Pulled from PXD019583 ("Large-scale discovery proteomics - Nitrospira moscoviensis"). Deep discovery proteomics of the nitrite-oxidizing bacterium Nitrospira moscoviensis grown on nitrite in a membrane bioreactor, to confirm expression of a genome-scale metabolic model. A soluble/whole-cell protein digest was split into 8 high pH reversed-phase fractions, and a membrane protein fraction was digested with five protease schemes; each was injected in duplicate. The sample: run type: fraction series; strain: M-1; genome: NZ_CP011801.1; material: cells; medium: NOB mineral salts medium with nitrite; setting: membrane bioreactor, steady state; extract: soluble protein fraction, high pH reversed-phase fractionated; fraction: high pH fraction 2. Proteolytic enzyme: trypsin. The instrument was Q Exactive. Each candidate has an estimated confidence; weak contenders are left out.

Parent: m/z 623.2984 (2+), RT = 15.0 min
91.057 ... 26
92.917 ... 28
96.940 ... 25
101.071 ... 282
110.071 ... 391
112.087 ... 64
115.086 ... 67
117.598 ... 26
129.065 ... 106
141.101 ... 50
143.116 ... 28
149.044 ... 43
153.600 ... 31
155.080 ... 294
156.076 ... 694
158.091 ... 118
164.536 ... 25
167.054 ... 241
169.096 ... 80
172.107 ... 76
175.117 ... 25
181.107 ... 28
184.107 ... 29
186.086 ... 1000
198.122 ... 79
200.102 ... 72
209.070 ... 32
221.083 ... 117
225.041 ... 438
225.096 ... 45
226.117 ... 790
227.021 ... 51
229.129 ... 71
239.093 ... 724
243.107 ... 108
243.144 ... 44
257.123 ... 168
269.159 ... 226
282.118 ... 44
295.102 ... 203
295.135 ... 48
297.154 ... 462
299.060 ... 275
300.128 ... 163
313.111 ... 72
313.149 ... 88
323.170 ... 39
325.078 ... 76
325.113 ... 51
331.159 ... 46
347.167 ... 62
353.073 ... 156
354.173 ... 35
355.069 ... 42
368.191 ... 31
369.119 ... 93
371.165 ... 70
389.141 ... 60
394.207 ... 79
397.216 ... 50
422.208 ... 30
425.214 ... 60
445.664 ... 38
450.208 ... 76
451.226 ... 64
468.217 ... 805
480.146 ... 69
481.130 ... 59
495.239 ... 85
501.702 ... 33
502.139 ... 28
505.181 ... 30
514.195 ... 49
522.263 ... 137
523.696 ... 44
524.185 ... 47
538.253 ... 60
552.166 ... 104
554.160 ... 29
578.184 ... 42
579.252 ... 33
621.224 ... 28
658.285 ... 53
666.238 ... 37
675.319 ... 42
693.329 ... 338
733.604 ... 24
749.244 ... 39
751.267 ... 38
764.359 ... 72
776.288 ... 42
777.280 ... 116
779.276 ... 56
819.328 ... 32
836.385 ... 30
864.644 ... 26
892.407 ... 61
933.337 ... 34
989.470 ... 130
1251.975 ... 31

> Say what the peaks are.
156.076 = y1 +H, 243.107 = y2 +S, 300.128 = y3 +G, 371.165 = y4 +A, 468.217 = y5 +P, 693.329 = y7 +PQ, 347.167 = y7^2+, 764.359 = y8 +A, 989.470 = y11 +PGA, 495.239 = y11^2+, 129.065 = b1 +(+57.02)-A, 186.086 = b2 +G, 257.123 = b3 +A, 354.173 = b4 +P, 225.096 = y2-18, 282.118 = y3-18, 450.208 = y5-18, 579.252 = y6-17, 675.319 = y7-18, 101.071 = a1, 158.091 = a2, 229.129 = a3, 141.101 = AP-28 internal, 155.080 = PG internal, 169.096 = AP internal, 198.122 = PQ-28 internal, 200.102 = GAA internal, 226.117 = PQ internal, 297.154 = APQ internal, 313.149 = PAGS internal, 323.170 = PQP internal, 368.191 = AAPQ internal, 394.207 = APQP internal, 451.226 = PQPAG internal, 522.263 = PGAAPQ internal, 110.071 = Imm-H

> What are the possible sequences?
1. (+57.02)-AGAPGAAPQPAGSH | highly likely

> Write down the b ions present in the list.
b1, b2, b3 and b4.

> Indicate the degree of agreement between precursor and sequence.
-6.1 ppm, based on a calculated m/z of 623.3022.

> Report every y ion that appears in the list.
y1, y2, y3, y4, y5, y7, y8 and y11.